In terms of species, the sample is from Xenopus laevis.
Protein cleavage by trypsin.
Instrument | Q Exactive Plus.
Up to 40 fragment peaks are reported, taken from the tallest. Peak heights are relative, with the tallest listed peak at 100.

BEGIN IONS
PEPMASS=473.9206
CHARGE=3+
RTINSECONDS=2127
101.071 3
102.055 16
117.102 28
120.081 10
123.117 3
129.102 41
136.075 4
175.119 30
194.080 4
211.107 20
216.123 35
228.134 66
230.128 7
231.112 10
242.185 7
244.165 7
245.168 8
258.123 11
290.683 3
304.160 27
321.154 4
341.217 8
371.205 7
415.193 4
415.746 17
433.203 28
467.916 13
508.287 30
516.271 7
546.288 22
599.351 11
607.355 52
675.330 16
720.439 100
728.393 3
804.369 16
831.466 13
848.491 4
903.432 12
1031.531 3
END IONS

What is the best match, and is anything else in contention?
* QFLKVEELEER	secure

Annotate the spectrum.
175.119 y1
433.203 y3
304.160 y2
546.288 y4
102.055 Imm-E
675.330 y5
804.369 y6
467.916 precursor-H2O^3+
903.432 y7
258.123 b2-H2O
599.351 b5-NH3
120.081 Imm-F
516.271 y8^2+
371.205 b3-H2O
415.193 y3-H2O
101.071 a1
1031.531 y8
728.393 b6-NH3
Likely interfering peptide: VQIVGIYR (2+, m/z 474.29): b2 228.134, b3 341.217, y4 508.287, y5 607.355, y6 720.439, y7 848.491